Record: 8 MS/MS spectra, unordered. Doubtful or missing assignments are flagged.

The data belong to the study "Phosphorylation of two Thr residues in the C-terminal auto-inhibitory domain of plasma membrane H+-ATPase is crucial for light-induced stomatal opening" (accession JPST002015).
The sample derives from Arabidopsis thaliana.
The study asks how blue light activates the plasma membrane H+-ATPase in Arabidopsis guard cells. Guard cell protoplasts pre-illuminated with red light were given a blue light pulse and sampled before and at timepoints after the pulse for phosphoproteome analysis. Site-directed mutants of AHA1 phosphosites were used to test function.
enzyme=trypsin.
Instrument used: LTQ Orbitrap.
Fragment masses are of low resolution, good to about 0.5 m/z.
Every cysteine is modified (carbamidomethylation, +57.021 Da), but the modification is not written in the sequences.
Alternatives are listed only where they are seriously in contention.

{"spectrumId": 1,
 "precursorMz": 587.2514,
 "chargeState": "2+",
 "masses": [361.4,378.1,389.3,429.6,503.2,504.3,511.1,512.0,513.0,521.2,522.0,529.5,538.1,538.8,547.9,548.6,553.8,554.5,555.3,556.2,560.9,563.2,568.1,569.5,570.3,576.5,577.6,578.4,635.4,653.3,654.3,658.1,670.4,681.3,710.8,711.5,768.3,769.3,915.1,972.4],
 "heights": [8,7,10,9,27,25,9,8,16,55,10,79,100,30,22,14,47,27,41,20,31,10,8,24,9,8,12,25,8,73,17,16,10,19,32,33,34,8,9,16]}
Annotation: 389.3 is y3, 556.2 is y4, 653.3 is y5, 768.3 is y6, 972.4 is y8, 521.2 is b5, 555.3 is y5-H3PO4, 635.4 is y5-H2O, 670.4 is y6-H3PO4, 503.2 is b5-H2O, 378.1 is a4, 538.1 is precursor-H3PO4²⁺, 578.4 is precursor-H2O²⁺, 522.0 is b5 M+1, 654.3 is y5 M+1, 769.3 is y6 M+1
Proposed sequence: SNGFDPS[Phospho]TRL, 75%; alternatively SNGFDPST[Phospho]RL, 20%
The site of the modification is ambiguous.

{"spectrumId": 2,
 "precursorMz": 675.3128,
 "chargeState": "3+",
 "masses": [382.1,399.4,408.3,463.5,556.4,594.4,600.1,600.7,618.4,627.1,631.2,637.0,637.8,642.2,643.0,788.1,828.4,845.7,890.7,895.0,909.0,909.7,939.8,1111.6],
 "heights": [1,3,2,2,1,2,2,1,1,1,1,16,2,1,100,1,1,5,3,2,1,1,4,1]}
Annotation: 1111.6 is y10, 939.8 is b16²⁺, 845.7 is y15-H3PO4²⁺, 890.7 is b16-H3PO4²⁺, 643.0 is precursor-H3PO4³⁺
Proposed sequence: HVDEHKS[Phospho]GEHKEGIVDK, 90%
Modifications: phosphorylation on S7 | Molecular formula: C82H131N26O32P | Intensity explained: 73% | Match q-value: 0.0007 | Residues whose order the peaks leave open: H1-S7, G8-D16

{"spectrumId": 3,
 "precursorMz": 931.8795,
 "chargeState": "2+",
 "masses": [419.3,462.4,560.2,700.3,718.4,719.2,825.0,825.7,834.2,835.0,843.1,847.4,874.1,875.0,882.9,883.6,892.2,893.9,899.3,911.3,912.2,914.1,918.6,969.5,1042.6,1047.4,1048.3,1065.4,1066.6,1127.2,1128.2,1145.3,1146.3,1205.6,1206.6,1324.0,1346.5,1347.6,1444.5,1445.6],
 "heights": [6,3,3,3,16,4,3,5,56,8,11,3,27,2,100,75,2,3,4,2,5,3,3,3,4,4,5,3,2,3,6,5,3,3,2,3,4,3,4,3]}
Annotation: 560.2 is y4, 1145.3 is y9, 1444.5 is y12, 718.4 is b6, 1065.4 is b9, 462.4 is y4-H3PO4, 847.4 is y7-H3PO4, 1128.2 is y9-NH3, 1346.5 is y12-H3PO4, 1048.3 is b9-NH3, 1205.6 is b11-H3PO4, 882.9 is precursor-H3PO4²⁺, 719.2 is b6 M+1, 1066.6 is b9 M+1, 1146.3 is y9 M+1, 1206.6 is b11-H3PO4 M+1, 1445.6 is y12 M+1
Proposed sequence: FRDPSDSIFGT[Phospho]FGT[Phospho]R, 90%
Modifications: phosphorylation on T11 and phosphorylation on T14 | Molecular formula: C76H113N21O30P2 | Intensity explained: 42% | Residues whose order the peaks leave open: F1-D3, P4-D6, S7-F9, G10-T11, F12-R15

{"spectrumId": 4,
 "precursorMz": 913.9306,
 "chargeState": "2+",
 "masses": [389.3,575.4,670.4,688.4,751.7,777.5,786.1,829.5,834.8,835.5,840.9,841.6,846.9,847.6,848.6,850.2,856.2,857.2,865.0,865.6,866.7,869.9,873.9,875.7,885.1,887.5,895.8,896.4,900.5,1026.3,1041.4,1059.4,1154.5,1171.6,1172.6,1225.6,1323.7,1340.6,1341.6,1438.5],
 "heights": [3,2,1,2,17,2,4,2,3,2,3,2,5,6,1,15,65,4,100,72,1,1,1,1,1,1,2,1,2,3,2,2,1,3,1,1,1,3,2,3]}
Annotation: 389.3 is y3, 688.4 is y6, 1171.6 is y10, 751.7 is y14²⁺, 834.8 is y15²⁺, 1026.3 is b10, 1438.5 is b14, 840.9 is b16²⁺, 786.1 is y15-H3PO4²⁺, 1041.4 is b11-H3PO4, 1154.5 is b12-H3PO4, 1225.6 is b13-H3PO4, 865.0 is precursor-H3PO4²⁺, 1172.6 is y10 M+1
Proposed sequence: ASS[Phospho]GSADRDVILADLEK, 90%; alternatively ASSGS[Phospho]ADRDVILADLEK, 10%
The site of the modification is ambiguous.
Modifications: phosphorylation on S3 | Molecular formula: C72H124N21O32P | Intensity explained: 42% | Residues whose order the peaks leave open: A1-S2, G4-D7, R8-V10, L12-D14, L15-E16

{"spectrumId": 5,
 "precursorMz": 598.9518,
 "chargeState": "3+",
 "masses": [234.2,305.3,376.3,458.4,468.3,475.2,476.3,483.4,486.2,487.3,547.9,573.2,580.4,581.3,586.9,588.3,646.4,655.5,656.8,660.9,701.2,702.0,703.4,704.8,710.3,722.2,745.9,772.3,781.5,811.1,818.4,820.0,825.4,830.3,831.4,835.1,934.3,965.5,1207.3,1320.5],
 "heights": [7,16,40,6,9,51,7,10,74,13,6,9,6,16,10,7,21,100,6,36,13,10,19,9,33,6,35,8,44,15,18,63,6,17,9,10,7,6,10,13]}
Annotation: 234.2 is y2, 305.3 is y3, 376.3 is y4, 475.2 is y5, 588.3 is y6, 703.4 is y7, 818.4 is y8, 965.5 is y9, 483.4 is y9²⁺, 547.9 is y10²⁺, 655.5 is y12²⁺, 704.8 is y13²⁺, 820.0 is y15²⁺, 486.2 is b5, 573.2 is b6, 701.2 is b7, 830.3 is b8, 1207.3 is b11, 1320.5 is b12, 660.9 is b12²⁺, 710.3 is b13²⁺, 745.9 is b14²⁺, 781.5 is b15²⁺, 825.4 is b16²⁺, 646.4 is y12-H2O²⁺, 772.3 is b15-H2O²⁺, 476.3 is y5 M+1, 487.3 is b5 M+1, 831.4 is b8 M+1
Proposed sequence: GVDDVSQEFDDLVAASK, 99%
Modifications: none | Molecular formula: C76H119N19O31 | Intensity explained: 87% | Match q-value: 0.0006 | Residues whose order the peaks leave open: G1-V2

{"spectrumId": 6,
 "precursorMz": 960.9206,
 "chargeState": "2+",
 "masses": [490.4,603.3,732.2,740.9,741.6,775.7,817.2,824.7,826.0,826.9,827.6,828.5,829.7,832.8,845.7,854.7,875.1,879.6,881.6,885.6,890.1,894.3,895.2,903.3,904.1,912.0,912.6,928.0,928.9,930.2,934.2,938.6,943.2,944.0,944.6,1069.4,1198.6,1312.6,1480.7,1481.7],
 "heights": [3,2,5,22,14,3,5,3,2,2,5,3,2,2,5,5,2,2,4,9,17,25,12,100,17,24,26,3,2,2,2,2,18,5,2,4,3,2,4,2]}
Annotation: 490.4 is y4, 603.3 is y5, 827.6 is y7, 1069.4 is y9, 1198.6 is y10, 1312.6 is y11, 1480.7 is y13, 740.9 is y13²⁺, 824.7 is y14²⁺, 875.1 is y15²⁺, 903.3 is y16²⁺, 938.6 is y8-H2O, 775.7 is y14-H3PO4²⁺, 826.0 is y15-H3PO4²⁺, 854.7 is y16-H3PO4²⁺, 912.0 is precursor-H3PO4²⁺, 828.5 is y7 M+1, 1481.7 is y13 M+1
Proposed sequence: DGTS[Phospho]PANELESHIQTNK, 95%
Modifications: phosphorylation on S4 | Molecular formula: C75H122N23O34P | Intensity explained: 51% | Residues whose order the peaks leave open: P5-A6, L9-E10, S11-H12, Q14-K17

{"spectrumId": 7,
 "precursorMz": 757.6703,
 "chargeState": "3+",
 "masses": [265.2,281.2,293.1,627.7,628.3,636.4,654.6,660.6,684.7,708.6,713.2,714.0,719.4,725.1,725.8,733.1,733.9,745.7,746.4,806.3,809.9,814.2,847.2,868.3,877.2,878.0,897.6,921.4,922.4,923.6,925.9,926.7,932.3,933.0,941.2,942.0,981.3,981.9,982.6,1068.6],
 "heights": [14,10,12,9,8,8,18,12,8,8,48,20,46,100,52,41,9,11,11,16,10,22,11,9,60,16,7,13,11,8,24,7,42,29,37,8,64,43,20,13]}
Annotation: 636.4 is y5, 921.4 is y8, 1068.6 is y9, 713.2 is y13²⁺, 814.2 is y15²⁺, 897.6 is y16²⁺, 925.9 is y17²⁺, 660.6 is y18³⁺, 293.1 is b2, 847.2 is b7, 733.1 is b13²⁺, 932.3 is b17²⁺, 877.2 is y17-H3PO4²⁺, 941.2 is y18-H3PO4²⁺, 265.2 is a2, 806.3 is y7 or b8-H3PO4, 725.1 is precursor-H3PO4³⁺
Proposed sequence: YEQGS[Phospho]SDGGNKFDGLNLYVK, 85%; alternatively YEQGSS[Phospho]DGGNKFDGLNLYVK, 15%
The site of the modification is ambiguous.
Modifications: phosphorylation on S5 | Molecular formula: C96H144N25O37P | Intensity explained: 53% | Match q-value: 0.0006 | Residues whose order the peaks leave open: Y1-E2, S6-D7, G8-K11, G14-L15, N16-L17, Y18-K20

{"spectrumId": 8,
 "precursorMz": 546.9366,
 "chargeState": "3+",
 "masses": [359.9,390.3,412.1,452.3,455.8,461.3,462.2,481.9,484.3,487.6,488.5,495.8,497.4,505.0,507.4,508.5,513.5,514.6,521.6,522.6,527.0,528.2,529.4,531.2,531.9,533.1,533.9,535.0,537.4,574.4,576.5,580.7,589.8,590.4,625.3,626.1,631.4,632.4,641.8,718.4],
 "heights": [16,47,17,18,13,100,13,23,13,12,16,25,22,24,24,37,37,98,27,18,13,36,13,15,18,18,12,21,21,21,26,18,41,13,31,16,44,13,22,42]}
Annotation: 390.3 is y3, 461.3 is y4, 574.4 is y5, 631.4 is y6, 718.4 is y7, 359.9 is y7²⁺, 641.8 is y13²⁺, 505.0 is b10²⁺, 589.8 is b12²⁺, 625.3 is b13²⁺, 455.8 is b10-H3PO4²⁺, 576.5 is b13-H3PO4²⁺, 514.6 is precursor-H3PO4³⁺, 462.2 is y4 M+1, 632.4 is y6 M+1
Proposed sequence: LSRPGSGS[Phospho]VSGLASQR, 40%; alternatively LSRPGS[Phospho]GSVSGLASQR, 35%; alternatively LS[Phospho]RPGSGSVSGLASQR, 20%
The site of the modification is ambiguous.